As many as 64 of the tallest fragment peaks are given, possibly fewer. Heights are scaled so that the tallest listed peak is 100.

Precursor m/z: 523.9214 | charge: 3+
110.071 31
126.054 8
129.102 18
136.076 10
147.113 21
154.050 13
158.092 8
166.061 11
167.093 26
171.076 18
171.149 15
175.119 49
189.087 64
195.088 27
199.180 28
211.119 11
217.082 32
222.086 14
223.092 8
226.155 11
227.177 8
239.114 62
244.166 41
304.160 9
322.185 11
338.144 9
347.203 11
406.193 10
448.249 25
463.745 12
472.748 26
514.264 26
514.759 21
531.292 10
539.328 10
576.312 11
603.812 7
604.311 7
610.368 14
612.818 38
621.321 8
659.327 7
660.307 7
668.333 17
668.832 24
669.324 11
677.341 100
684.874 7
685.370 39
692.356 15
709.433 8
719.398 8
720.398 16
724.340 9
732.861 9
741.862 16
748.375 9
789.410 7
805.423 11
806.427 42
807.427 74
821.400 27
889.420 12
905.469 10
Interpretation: SEEYRVETQTATR
Conf.: high, 99%
Modified residues: none; Chemical formula: C64H104N20O26; Error: -0.4 ppm; Backbone bonds with an ion: 9 of 12; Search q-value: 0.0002; Observed mass: 1568.742 Da; Order taken from the database: V6-T8, A11-T12
Peaks accounted for: 136.08 = imm(Y) | 158.09 = y1-NH3+ | 175.12 = y1+ | 189.09 = a2+ | 217.08 = b2+ | 347.20 = y3+ | 448.25 = y4+ | 531.29 = y9++ | 576.31 = y5+ | 603.81 = y10-H2O++ | 604.31 = y10-NH3++ | 612.82 = y10++ | 668.33 = y11-H2O++ | 668.83 = y11-NH3++ | 677.34 = y11++ | 732.86 = y12-H2O++ | 741.86 = y12++ | 905.47 = y8+

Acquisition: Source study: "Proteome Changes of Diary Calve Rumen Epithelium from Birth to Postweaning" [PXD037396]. Sample: Bos taurus. Sample details: strain: Holstein; material: rumen epithelium. Proteins were digested with trypsin. Which instrument and fragmentation? Q Exactive HF and HCD.